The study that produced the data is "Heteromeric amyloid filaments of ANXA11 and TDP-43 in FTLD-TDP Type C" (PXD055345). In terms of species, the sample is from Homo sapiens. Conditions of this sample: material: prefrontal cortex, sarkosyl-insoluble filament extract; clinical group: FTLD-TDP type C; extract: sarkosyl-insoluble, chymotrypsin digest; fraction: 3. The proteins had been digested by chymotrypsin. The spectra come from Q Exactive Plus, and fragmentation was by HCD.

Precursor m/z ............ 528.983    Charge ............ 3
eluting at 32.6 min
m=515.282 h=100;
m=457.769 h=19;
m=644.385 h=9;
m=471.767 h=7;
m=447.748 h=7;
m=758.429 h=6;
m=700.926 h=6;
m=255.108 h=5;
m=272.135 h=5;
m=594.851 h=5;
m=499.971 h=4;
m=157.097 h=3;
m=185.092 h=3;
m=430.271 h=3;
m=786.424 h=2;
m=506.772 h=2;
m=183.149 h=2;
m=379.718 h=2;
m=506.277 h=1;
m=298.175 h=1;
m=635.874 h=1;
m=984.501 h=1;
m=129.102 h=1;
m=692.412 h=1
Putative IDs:
1) SPIVTVEPRRRKF (90%)
Modified residues: none | Theoretical neutral mass: 1583.9260 Da | Backbone bonds with an ion: 5 of 12 | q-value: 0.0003 | Measured neutral mass: 1583.927 Da | Order taken from the database: T5-E7, P8-F13
Fragment ions: y6++ = 430.271, y9++ = 594.851, y10++ = 644.385, y11++ = 700.926, y12+++ = 499.971, b2 = 185.092, b3 = 298.175, y10-NH3++ = 635.874, y11-NH3++ = 692.412, a2 = 157.097